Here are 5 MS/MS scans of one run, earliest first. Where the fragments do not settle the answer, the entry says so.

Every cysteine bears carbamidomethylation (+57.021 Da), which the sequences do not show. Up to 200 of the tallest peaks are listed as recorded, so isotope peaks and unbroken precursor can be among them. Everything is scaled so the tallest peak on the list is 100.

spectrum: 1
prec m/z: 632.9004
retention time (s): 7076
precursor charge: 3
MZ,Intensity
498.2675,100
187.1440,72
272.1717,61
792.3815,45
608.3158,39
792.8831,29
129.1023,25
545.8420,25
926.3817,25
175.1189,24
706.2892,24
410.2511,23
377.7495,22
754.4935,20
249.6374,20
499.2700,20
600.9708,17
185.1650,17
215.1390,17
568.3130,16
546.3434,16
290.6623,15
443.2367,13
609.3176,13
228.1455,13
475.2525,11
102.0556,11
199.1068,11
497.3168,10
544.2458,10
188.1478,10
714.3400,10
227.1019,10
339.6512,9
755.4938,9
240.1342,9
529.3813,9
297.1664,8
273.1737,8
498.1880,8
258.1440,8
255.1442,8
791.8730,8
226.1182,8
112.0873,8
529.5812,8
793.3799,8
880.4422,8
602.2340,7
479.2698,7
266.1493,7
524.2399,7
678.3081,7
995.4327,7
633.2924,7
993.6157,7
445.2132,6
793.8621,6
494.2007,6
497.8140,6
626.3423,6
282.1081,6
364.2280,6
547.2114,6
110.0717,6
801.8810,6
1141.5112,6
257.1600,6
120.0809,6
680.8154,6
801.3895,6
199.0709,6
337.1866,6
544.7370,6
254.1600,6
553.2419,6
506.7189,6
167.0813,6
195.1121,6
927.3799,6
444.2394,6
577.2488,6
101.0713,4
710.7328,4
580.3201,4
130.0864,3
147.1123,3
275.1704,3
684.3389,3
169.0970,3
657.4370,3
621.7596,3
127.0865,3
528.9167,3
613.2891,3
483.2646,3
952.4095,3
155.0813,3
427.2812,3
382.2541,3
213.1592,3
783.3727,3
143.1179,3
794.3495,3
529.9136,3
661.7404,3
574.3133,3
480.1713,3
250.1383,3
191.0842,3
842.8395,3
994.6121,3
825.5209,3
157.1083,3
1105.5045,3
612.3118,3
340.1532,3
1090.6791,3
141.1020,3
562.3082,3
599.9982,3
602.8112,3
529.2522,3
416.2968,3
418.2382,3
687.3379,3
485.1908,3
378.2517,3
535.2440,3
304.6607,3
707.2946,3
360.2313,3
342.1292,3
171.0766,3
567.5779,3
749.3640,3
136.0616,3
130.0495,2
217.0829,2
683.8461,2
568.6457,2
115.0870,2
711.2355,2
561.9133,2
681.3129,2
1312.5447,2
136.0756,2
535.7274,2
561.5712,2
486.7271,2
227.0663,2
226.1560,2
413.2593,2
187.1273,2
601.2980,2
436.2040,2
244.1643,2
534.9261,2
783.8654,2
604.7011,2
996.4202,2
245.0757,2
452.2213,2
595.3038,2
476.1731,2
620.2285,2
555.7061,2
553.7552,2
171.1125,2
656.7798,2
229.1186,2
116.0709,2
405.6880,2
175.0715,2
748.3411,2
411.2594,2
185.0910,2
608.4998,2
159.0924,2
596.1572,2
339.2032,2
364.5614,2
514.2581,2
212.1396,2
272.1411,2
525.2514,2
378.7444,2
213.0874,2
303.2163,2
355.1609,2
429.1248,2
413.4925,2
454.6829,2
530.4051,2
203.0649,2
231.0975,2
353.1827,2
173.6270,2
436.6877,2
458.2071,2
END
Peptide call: RAS[Phospho]IS[Phospho]EPS[Phospho]DTDPEPR
Confidence: 95%
Theoretical neutral mass: 1895.6741 Da | Precursor mass error: +2.8 ppm | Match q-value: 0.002 | Taxon: Homo sapiens | Observed mass: 1895.679 Da
Matched peaks:
* 102.06 = immonium E
* 112.09 = immonium R-NH3
* 157.11 = y1-H2O
* 175.12 = y1
* 228.15 = b2
* 249.64 = y4++
* 250.14 = y4++ iso1
* 254.16 = y2-H2O
* 255.14 = y2-NH3
* 272.17 = y2
* 273.17 = y2 iso1
* 297.17 = b3-H3PO4
* 342.13 = int(DPE)
* 410.25 = b4-H3PO4
* 498.27 = y4
* 499.27 = y4 iso1
* 547.21 = y9++
* 577.25 = b5-H3PO4
* 596.16 = int(PS[Phospho]DTD)
* 613.29 = y5
* 706.29 = b6-H3PO4
* 707.29 = b6-H3PO4 iso1
* 714.34 = y6

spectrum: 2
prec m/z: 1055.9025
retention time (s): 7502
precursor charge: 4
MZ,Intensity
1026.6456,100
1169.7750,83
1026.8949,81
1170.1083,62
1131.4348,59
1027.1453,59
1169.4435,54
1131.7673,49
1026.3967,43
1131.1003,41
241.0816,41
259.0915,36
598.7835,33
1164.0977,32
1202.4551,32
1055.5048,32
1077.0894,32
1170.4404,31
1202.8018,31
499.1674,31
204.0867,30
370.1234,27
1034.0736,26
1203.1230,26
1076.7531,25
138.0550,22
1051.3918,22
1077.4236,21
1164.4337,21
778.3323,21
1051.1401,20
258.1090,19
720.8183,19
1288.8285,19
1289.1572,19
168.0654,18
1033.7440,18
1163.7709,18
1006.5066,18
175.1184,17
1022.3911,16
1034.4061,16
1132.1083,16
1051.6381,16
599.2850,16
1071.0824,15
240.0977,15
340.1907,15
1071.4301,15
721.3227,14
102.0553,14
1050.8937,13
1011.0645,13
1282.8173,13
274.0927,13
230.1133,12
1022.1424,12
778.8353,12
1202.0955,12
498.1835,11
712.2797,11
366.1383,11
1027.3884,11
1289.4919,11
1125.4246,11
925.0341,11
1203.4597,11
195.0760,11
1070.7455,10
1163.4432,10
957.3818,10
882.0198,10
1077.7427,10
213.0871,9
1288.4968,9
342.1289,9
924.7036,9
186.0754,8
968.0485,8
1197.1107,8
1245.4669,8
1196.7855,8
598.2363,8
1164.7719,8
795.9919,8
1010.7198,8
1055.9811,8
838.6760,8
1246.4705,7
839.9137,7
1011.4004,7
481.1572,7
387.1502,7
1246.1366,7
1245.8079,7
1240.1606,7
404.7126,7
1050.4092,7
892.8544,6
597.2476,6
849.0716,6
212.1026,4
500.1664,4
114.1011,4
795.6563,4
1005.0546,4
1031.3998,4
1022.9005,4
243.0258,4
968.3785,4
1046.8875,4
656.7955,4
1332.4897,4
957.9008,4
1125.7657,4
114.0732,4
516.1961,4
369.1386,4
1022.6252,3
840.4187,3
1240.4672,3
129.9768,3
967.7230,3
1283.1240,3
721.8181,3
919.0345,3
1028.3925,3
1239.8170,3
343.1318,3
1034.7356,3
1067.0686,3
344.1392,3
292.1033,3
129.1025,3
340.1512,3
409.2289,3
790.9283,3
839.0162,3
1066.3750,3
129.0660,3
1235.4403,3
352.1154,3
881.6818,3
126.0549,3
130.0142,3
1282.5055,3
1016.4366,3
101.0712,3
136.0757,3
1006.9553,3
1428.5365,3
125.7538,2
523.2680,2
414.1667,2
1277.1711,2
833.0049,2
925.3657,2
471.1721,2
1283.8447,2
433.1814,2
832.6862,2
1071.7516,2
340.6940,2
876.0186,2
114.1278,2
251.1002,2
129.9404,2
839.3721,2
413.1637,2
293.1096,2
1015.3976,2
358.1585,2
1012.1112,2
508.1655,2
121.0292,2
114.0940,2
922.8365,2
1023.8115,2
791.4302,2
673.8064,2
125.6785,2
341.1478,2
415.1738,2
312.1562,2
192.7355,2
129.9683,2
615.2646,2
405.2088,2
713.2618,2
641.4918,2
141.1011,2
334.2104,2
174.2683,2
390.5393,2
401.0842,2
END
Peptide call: QEEEVDYES[Phospho]EEEEEREGEENDDEDMQEERNPHR via the M+2 peak
Confidence: 90%
Also possible: QEEEVDY[Phospho]ESEEEEEREGEENDDEDMQEERNPHR via the M+2 peak (10%)
Theoretical neutral mass: 4217.5673 Da | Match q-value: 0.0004 | Taxon: Homo sapiens | Observed mass: 4219.581 Da (M+2 peak)
Matched peaks (best match):
* 101.07 = a1
* 102.06 = immonium E
* 136.08 = immonium Y
* 175.12 = y1
* 230.11 = a2
* 240.10 = b2-H2O
* 241.08 = b2-NH3
* 258.11 = b2
* 340.15 = int(EEV-H2O)
* 340.19 = y5++
* 340.69 = y5++ iso1
* 358.16 = int(EEV)
* 369.14 = b3-H2O
* 370.12 = b3-NH3
* 387.15 = b3
* 404.71 = y6++
* 409.23 = y3
* 498.18 = b4-H2O
* 499.17 = b4-NH3
* 500.17 = b4-NH3 iso1
* 516.20 = b4
* 523.27 = y4
* 597.25 = b5-H2O
* 598.24 = b5-NH3
* 598.78 = y9++
* 599.29 = y9++ iso1
* 615.26 = b5
* 712.28 = b6-H2O
* 713.26 = b6-NH3
* 720.82 = y11++
* 721.32 = y11++ iso1
* 721.82 = y11++ iso2
* 778.33 = y12++
* 778.84 = y12++ iso1
* 795.66 = y19+++
* 795.99 = y19+++ iso1
* 838.68 = y20+++
* 839.02 = y20+++ iso1
* 881.68 = y21+++
* 882.02 = y21+++ iso1
* 892.85 = y14++
* 924.70 = y22+++
* 925.03 = y22+++ iso1
* 925.37 = y22+++ iso2
* 957.38 = y15++
* 967.72 = y23+++
* 1010.72 = y24+++
* 1022.39 = b8
* 1050.41 = y17++
* 1050.89 = precursor-H2O++++
* 1051.14 = precursor-NH3++++
* 1051.39 = b16-H2O++
* 1202.10 = y28+++
* 1332.49 = b21++

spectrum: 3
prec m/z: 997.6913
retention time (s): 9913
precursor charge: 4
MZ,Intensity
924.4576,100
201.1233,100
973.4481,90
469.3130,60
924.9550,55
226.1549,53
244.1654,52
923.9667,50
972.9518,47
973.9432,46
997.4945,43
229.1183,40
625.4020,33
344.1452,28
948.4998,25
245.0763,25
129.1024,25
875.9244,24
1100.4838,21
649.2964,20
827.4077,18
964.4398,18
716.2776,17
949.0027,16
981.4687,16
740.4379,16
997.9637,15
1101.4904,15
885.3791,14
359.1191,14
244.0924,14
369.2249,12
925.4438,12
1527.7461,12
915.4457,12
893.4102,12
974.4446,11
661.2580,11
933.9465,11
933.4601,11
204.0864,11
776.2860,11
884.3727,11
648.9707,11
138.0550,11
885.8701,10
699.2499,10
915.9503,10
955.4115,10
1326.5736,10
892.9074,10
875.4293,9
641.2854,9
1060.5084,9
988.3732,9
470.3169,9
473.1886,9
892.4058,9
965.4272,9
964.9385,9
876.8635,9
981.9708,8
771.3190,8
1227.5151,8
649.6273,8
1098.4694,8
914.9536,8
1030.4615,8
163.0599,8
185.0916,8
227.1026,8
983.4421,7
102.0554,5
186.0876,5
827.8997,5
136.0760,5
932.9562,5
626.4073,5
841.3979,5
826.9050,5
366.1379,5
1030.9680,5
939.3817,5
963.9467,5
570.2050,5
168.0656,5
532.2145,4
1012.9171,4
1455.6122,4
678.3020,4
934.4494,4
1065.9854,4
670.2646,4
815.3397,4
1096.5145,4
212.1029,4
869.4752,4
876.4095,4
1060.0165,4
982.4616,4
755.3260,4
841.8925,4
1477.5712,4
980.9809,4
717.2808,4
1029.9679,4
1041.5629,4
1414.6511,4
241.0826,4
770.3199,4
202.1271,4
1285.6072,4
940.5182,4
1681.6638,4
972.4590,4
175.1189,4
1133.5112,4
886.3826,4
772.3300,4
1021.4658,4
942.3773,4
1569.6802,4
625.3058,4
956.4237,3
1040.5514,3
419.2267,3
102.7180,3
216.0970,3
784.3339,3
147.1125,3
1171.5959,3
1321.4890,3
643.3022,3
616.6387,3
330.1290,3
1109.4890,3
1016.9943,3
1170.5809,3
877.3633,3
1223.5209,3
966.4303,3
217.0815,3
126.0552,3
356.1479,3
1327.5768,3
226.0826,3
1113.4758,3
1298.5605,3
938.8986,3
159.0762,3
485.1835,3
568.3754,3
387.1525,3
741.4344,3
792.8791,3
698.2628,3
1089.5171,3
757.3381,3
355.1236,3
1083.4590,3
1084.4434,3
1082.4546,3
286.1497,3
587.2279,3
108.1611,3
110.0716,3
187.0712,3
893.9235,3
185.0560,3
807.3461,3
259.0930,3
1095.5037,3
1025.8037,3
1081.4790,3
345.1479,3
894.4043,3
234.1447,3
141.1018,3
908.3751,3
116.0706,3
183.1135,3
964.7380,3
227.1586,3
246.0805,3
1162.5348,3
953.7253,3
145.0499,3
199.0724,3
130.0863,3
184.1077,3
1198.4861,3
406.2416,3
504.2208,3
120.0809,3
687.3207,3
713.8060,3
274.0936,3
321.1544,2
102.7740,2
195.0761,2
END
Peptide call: DLDENEVERPEEENASANPPSGIEDET[Phospho]AEN[Deamidated]GVPKPK via the M+1 peak
Confidence: 90%
Theoretical neutral mass: 3985.7226 Da | Taxon: Homo sapiens | Observed mass: 3986.736 Da (M+1 peak)
Matched peaks:
* 102.06 = immonium E
* 129.10 = y1-H2O
* 130.09 = y1-NH3
* 147.11 = y1
* 159.08 = int(AS)
* 184.11 = int(NP-CO)
* 185.09 = int(PS)
* 186.09 = int(NA)
* 201.12 = a2
* 202.13 = a2 iso1
* 212.10 = int(NP)
* 216.10 = int(EN-CO)
* 217.08 = int(DE-CO)
* 226.08 = int(EN-H2O)
* 226.15 = y2-H2O
* 227.10 = int(PE)
* 227.16 = y2-H2O iso1
* 229.12 = b2
* 241.08 = int(EE-H2O)
* 244.09 = int(EN)
* 244.17 = y2
* 245.08 = int(DE)
* 246.08 = int(DE) iso1
* 259.09 = int(EE)
* 286.15 = int(ER)
* 344.15 = b3
* 345.15 = b3 iso1
* 356.15 = int(PEE)
* 359.12 = int(DEN)
* 469.31 = y4
* 470.32 = y4 iso1
* 473.19 = b4
* 568.38 = y5
* 570.21 = b5-NH3
* 587.23 = b5
* 625.40 = y6
* 626.41 = y6 iso1
* 649.30 = y18+++
* 649.63 = y18+++ iso1
* 670.26 = int(PEEENA)
* 687.32 = y19+++
* 698.26 = b6-H2O
* 699.25 = b6-NH3
* 716.28 = b6
* 717.28 = b6 iso1
* 740.44 = y7
* 741.43 = y7 iso1
* 784.33 = b13-NH3++
* 815.34 = b7
* 827.41 = y16-H3PO4++
* 869.48 = y8
* 875.92 = y17-H3PO4++
* 876.86 = b15-NH3++
* 877.36 = b15-NH3++ iso1
* 885.38 = b15++
* 924.46 = y18-H3PO4++
* 924.96 = y18-H3PO4++ iso1
* 940.52 = y9
* 955.41 = b17-H2O++
* 964.44 = y18-H2O++
* 964.94 = y18-H2O++ iso1
* 972.95 = precursor-H3PO4++++
* 973.45 = y18++
* 973.94 = y18++ iso1
* 974.44 = y18++ iso2
* 981.47 = y19-H3PO4++
* 981.97 = y19-H3PO4++ iso1
* 1012.92 = b18-NH3++
* 1016.99 = y20-H3PO4++
* 1021.47 = y19-H2O++
* 1030.46 = y19++
* 1030.97 = y19++ iso1
* 1060.51 = y21-H3PO4++
* 1065.99 = y20++
* 1083.46 = b9-NH3
* 1100.48 = b9
* 1101.49 = b9 iso1
* 1109.49 = y21++
* 1326.57 = b11
* 1327.58 = b11 iso1
* 1455.61 = b12
* 1681.66 = b30++

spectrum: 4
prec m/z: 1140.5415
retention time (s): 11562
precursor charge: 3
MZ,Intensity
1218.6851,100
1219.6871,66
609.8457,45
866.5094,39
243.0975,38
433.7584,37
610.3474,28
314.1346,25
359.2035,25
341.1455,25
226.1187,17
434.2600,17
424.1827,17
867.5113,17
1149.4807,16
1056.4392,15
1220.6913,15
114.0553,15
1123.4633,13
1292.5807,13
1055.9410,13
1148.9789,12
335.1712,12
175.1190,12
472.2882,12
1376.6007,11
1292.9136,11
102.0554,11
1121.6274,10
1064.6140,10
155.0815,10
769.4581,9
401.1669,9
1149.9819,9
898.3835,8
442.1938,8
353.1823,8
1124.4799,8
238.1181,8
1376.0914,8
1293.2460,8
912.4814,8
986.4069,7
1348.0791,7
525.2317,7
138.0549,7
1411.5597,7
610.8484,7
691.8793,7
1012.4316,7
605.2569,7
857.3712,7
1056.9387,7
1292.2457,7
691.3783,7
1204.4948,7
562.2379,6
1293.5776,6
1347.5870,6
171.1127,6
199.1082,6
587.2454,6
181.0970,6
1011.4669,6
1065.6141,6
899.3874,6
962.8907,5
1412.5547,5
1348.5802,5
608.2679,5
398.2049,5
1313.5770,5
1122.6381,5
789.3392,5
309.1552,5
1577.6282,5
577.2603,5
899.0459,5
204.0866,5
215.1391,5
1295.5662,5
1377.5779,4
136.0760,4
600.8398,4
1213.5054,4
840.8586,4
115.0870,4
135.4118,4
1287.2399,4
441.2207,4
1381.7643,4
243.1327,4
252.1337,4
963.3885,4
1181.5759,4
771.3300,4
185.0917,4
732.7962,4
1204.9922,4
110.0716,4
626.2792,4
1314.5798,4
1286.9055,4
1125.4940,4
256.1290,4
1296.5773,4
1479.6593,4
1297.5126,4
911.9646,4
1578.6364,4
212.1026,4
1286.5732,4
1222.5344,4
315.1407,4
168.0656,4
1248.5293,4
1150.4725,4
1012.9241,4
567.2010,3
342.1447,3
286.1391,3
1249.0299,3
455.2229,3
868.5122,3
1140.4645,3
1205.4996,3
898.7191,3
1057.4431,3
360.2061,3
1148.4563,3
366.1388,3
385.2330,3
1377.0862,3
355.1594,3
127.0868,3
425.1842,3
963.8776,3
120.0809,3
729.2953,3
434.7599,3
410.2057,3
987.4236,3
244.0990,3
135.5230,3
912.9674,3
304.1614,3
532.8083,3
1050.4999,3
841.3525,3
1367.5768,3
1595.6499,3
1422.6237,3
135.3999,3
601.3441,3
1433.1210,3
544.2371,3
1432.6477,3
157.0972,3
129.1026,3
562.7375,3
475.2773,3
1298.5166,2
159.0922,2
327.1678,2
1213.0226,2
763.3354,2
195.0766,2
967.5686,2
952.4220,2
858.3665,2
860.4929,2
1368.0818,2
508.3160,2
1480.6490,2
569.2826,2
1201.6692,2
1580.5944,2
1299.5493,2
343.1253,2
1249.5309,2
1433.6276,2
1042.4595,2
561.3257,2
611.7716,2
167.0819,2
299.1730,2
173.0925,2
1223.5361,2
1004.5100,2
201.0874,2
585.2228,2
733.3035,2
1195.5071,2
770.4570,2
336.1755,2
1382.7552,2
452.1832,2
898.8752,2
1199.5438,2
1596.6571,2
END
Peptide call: TSSDS[Phospho]ALHTSVMNPSPQDTYPGPTPPSILPSR via the M+2 peak
Confidence: 25%
Also possible: TSS[Phospho]DSALHTSVMNPSPQDTYPGPTPPSILPSR via the M+2 peak (20%); T[Phospho]SSDSALHTSVMNPSPQDTYPGPTPPSILPSR via the M+2 peak (15%); TS[Phospho]SDSALHTSVMNPSPQDTYPGPTPPSILPSR via the M+2 peak (15%); anything else (25%)
Observed mass: 3418.603 Da (M+2 peak)
Matched peaks (best match):
* 110.07 = immonium H
* 127.09 = int(PG-CO)
* 136.08 = immonium Y
* 155.08 = int(PG)
* 157.10 = int(PS-CO)
* 167.08 = int(PS-H2O)
* 171.11 = int(PT-CO)
* 175.12 = y1
* 181.10 = int(PT-H2O)
* 185.09 = int(PS)
* 199.11 = int(PT)
* 212.10 = int(NP)
* 226.12 = int(PQ)
* 238.12 = int(GPT-H2O)
* 252.13 = int(PGP)
* 256.13 = int(GPT)
* 341.15 = int(PQD)
* 353.18 = int(PGPT)
* 359.20 = y3
* 360.21 = y3 iso1
* 385.23 = y7++
* 410.21 = int(PSPQ)
* 433.76 = y8++
* 434.26 = y8++ iso1
* 434.76 = y8++ iso2
* 442.19 = int(PQDT)
* 472.29 = y4
* 475.28 = y9-H2O++
* 508.32 = int(PPSIL)
* 525.23 = int(PSPQD)
* 532.81 = y10++
* 600.84 = y12-H2O++
* 601.34 = y12-H2O++ iso1
* 605.26 = int(PQDTY)
* 609.85 = y12++
* 610.35 = y12++ iso1
* 610.85 = y12++ iso2
* 626.28 = int(PSPQDT)
* 691.38 = y13++
* 691.88 = y13++ iso1
* 769.46 = y7
* 770.46 = y7 iso1
* 866.51 = y8
* 867.51 = y8 iso1
* 868.51 = y8 iso2
* 911.96 = y17++
* 1064.61 = y10
* 1065.61 = y10 iso1
* 1121.63 = y11
* 1122.64 = y11 iso1
* 1148.46 = b11-H2O
* 1148.98 = b21++
* 1149.48 = b21++ iso1
* 1149.98 = b21++ iso2
* 1199.54 = b12-H3PO4
* 1201.67 = y12-NH3
* 1218.69 = y12
* 1219.69 = y12 iso1
* 1220.69 = y12 iso2
* 1297.51 = b12
* 1298.52 = b12 iso1
* 1313.58 = b13-H3PO4
* 1314.58 = b13-H3PO4 iso1
* 1411.56 = b13
* 1412.55 = b13 iso1
* 1577.63 = b15-H2O
* 1578.64 = b15-H2O iso1
* 1595.65 = b15
* 1596.66 = b15 iso1

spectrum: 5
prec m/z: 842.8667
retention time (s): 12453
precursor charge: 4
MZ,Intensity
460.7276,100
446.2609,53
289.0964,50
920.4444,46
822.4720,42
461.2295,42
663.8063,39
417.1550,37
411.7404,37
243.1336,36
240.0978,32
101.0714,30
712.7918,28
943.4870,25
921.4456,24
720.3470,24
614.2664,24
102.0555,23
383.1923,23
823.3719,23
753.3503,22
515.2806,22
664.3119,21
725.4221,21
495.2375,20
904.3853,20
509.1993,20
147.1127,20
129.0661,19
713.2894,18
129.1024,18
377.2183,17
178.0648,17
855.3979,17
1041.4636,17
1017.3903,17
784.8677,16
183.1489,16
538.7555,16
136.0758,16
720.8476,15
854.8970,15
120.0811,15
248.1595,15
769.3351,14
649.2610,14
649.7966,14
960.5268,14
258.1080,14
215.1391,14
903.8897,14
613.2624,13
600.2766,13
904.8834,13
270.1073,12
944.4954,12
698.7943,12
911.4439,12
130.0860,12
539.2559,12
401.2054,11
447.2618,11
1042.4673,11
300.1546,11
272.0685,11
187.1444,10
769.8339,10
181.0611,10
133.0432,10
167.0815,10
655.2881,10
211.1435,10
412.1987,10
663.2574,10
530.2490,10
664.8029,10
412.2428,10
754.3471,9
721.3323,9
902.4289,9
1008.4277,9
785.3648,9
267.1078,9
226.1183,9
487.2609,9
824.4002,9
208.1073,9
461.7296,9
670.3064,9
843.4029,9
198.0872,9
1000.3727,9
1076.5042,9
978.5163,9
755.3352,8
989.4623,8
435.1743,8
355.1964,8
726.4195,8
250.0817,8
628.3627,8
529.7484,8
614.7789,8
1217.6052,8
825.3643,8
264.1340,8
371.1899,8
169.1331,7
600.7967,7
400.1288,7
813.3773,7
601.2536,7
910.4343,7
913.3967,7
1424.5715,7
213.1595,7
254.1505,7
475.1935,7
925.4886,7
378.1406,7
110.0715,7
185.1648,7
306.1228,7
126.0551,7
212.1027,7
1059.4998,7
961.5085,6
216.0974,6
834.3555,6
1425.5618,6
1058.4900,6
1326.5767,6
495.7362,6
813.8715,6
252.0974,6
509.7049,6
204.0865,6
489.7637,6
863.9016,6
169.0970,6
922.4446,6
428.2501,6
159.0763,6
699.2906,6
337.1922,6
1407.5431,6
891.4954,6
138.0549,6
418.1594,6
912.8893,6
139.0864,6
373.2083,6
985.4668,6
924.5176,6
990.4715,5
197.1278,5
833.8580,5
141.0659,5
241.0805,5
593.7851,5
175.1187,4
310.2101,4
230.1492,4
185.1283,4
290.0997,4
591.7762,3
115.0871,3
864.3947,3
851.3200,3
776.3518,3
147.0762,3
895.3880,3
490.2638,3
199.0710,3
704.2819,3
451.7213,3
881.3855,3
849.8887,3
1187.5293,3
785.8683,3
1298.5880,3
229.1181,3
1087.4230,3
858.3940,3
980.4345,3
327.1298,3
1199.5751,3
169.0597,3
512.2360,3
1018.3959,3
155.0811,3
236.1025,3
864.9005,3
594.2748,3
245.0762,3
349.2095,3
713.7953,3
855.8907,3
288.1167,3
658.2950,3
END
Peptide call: CQQPRT[Phospho]PS[Phospho]PLVLEGTIEQSS[Phospho]PPLS[Phospho]PTTK
Confidence: 98%
Theoretical neutral mass: 3367.4251 Da | Precursor mass error: +3.7 ppm | Taxon: Homo sapiens | Observed mass: 3367.438 Da
Matched peaks:
* 101.07 = immonium Q
* 102.06 = immonium E
* 129.10 = y1-H2O
* 130.09 = y1-NH3
* 133.04 = a1
* 141.07 = int(GT-H2O)
* 147.11 = y1
* 159.08 = int(GT)
* 183.15 = int(PL-CO)
* 185.16 = int(LV-CO)
* 187.14 = int(TI-CO)
* 197.13 = int(TI-H2O)
* 198.09 = int(QS-H2O)
* 211.14 = int(PL)
* 213.16 = int(LV)
* 215.14 = int(TI)
* 216.10 = int(QS)
* 226.12 = int(QP)
* 230.15 = y2-H2O
* 240.10 = int(EQ-H2O)
* 243.13 = int(LE)
* 248.16 = y2
* 258.11 = int(EQ)
* 270.11 = int(EGT-H2O)
* 272.07 = b2-NH3
* 288.12 = int(EGT)
* 289.10 = b2
* 290.10 = b2 iso1
* 300.15 = int(LEG)
* 310.21 = int(PLV)
* 349.21 = y3
* 371.19 = int(IEQ)
* 378.14 = int(S[Phospho]PL)
* 400.13 = b3-NH3
* 401.21 = int(LEGT)
* 411.74 = y8-H3PO4++
* 412.20 = y7++
* 412.24 = y8-H3PO4++ iso1
* 417.16 = b3
* 418.16 = b3 iso1
* 428.25 = y4-H2O
* 435.17 = int(PRT[Phospho])
* 446.26 = y4
* 447.26 = y4 iso1
* 451.72 = y8-H2O++
* 460.73 = y8++
* 461.23 = y8++ iso1
* 461.73 = y8++ iso2
* 475.19 = int(PS[Phospho]PL)
* 495.24 = y9-H3PO4++
* 495.74 = y9-H3PO4++ iso1
* 509.20 = b8-H3PO4++
* 509.70 = b8-H3PO4++ iso1
* 515.28 = y5-H3PO4
* 538.76 = y10-H3PO4++
* 539.26 = y10-H3PO4++ iso1
* 613.26 = y5
* 614.27 = b10-H3PO4++
* 628.36 = y6-H3PO4
* 663.26 = b10++
* 663.81 = b11-H3PO4++
* 664.31 = b11-H3PO4++ iso1
* 670.31 = b5
* 704.28 = b11-NH3++
* 712.79 = b11++
* 713.29 = b11++ iso1
* 713.80 = b11++ iso2
* 720.35 = b12-H3PO4++
* 720.85 = b12-H3PO4++ iso1
* 725.42 = y7-H3PO4
* 726.42 = y7-H3PO4 iso1
* 753.35 = b6-H3PO4
* 754.35 = b6-H3PO4 iso1
* 769.34 = b12++
* 769.83 = b12++ iso1
* 784.87 = b13-H3PO4++
* 785.36 = b13-H3PO4++ iso1
* 785.87 = b13-H3PO4++ iso2
* 813.38 = b14-H3PO4++
* 813.87 = b14-H3PO4++ iso1
* 822.47 = y8-H3PO4
* 833.86 = b13++
* 834.36 = b13++ iso1
* 851.32 = b6
* 863.90 = b15-H3PO4++
* 902.43 = y8-H2O
* 903.89 = b15-H2O++
* 904.39 = b15-NH3++
* 904.88 = b15-NH3++ iso1
* 912.89 = b15++
* 913.40 = b15++ iso1
* 920.44 = y8
* 921.45 = y8 iso1
* 922.44 = y8 iso2
* 989.46 = y9-H3PO4
* 990.47 = y9-H3PO4 iso1
* 1017.39 = b8-H3PO4
* 1018.40 = b8-H3PO4 iso1
* 1076.50 = y10-H3PO4
* 1407.54 = b11-NH3
* 1424.57 = b11

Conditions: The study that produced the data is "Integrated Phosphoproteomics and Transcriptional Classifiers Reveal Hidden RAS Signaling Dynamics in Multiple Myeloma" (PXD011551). The sample was prepared from Homo sapiens. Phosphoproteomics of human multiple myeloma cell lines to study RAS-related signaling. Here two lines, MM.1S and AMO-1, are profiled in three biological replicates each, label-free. Sample details: health: multiple myeloma; strain: AMO-1; extract: phosphopeptide enrichment (Fe3+-IMAC). The peptides result from digestion with trypsin. The peptide ions were fragmented by HCD; the mass spectrometer was Q Exactive Plus.